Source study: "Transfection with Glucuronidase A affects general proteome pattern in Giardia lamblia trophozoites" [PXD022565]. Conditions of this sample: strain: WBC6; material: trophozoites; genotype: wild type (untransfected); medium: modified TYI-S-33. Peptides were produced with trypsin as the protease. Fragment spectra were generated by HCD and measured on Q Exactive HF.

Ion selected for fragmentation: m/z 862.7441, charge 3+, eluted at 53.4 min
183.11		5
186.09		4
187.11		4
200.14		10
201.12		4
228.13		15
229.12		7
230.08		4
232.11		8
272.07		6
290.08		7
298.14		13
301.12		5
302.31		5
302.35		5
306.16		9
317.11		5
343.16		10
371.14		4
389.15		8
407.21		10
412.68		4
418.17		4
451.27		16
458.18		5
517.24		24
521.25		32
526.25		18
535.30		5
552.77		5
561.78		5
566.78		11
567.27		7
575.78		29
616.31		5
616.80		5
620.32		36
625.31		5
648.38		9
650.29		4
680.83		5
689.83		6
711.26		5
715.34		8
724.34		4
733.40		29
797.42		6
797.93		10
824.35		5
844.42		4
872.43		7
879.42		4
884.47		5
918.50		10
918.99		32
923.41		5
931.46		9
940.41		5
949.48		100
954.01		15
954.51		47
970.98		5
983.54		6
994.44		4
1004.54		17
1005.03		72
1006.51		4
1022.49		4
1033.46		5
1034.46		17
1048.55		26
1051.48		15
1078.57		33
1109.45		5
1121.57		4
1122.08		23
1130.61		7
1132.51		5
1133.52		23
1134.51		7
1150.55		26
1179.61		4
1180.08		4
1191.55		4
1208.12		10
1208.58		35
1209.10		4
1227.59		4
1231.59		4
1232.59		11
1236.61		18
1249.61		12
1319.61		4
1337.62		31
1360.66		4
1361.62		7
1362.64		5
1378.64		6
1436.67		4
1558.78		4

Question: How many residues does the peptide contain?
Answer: 23 residues long.

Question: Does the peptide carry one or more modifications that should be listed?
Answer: Yes, namely carbamidomethylation on C14.

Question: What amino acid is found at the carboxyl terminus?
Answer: The residue is arginine (R).

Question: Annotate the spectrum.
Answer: 949.48 y(8); 620.32 y(5); 1208.58 y(10); 521.25 y(4); 1337.62 y(11); 733.40 y(6); 575.78 b(11)++; 1048.55 y(9); 1150.55 b(11); 517.24 b(10)-H2O++; 1133.52 b(11)-NH3; 526.25 b(10)++; 1034.46 b(10)-NH3; 228.13 b(2); 1051.48 b(10); 1249.61 b(12); 1232.59 b(12)-NH3; 566.78 b(11)-H2O++; 200.14 a(2); 407.21 y(3); 306.16 y(2); 931.46 y(8)-H2O; 389.15 internal VEC[Carbamidomethyl]; 1361.62 b(13)-NH3; 290.08 internal EC[Carbamidomethyl]; 229.12 internal VE; 567.27 b(11)-NH3++; 1378.64 b(13); 689.83 b(13)++; 272.07 internal EC[Carbamidomethyl]-H2O; 625.31 b(12)++; 616.80 b(12)-NH3++; 680.83 b(13)-H2O++; 1033.46 b(10)-H2O; 1132.51 b(21)-NH3++; 616.31 b(12)-H2O++; 1360.66 b(13)-H2O; 1231.59 b(12)-H2O; 1191.55 y(10)-NH3; 201.12 internal VE-CO; 371.14 internal VEC[Carbamidomethyl]-H2O; 187.11 internal VS; 879.42 b(8); 1436.67 y(12); 1319.61 y(11)-H2O; 844.42 y(7)-H2O

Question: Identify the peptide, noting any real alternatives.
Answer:
1) QVINHTGEGDVVEC[Carbamidomethyl]VSELVNTMR [confident]

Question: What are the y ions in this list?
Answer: y2, y3, y4, y5, y6, y8, y9, y10, y11 and y12.